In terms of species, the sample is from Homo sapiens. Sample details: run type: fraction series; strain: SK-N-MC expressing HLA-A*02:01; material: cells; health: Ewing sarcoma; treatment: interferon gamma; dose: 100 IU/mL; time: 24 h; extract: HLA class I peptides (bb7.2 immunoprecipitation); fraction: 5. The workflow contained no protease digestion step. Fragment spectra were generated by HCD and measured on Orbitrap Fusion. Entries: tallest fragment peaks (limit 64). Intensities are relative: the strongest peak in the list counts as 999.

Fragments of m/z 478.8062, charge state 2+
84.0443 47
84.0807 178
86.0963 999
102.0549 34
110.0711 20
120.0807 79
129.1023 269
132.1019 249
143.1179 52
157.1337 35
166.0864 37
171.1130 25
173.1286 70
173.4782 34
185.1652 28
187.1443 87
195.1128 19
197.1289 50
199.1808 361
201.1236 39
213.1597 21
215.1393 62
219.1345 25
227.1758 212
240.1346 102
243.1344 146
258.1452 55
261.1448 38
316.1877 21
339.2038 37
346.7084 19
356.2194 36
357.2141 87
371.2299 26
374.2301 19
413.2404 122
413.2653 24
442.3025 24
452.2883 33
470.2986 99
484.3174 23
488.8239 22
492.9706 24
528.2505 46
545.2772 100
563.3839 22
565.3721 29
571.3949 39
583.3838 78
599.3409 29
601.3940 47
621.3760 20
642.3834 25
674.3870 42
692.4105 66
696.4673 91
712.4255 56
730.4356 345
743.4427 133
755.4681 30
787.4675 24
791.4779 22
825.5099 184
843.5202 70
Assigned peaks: 132.1019 y1 +L | 261.1448 y2 +E | 374.2301 y3 +I | 601.3940 y5 +KV | 730.4356 y6 +E | 843.5202 y7 +L | 227.1758 b2 +LL | 356.2194 b3 +E | 484.3174 b4 +K | 583.3838 b5 +V | 696.4673 b6 +I | 825.5099 b7 +E | 243.1344 y2-H2O | 712.4255 y6-H2O | 565.3721 b5-H2O | 199.1808 a2 | 185.1652 VI-CO internal | 213.1597 VI internal | 240.1346 EK-H2O internal | 258.1452 EK internal | 339.2038 EKV-H2O internal | 357.2141 EKV internal | 371.2299 LEK internal | 470.2986 LEKV internal | 84.0443 imm. E-H2O | 84.0807 imm. K-NH3 | 86.0963 imm. L/I | 102.0549 imm. E
Sequence: LLEKVIEL, probability 0.85 / LLKDLLEL, probability 0.10
Another sequence also explains some of the peaks.
Modified residues: none | Formula: C45H81N9O13 | Monoisotopic mass: 955.5954 Da | Precursor error: +2.6 ppm | Bond coverage: 7 of 7 | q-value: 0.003 | From protein: Ethylmalonyl-CoA decarboxylase (ECHDC1, Q9NTX5) | Protein positions: 86-93 | Taxon: Homo sapiens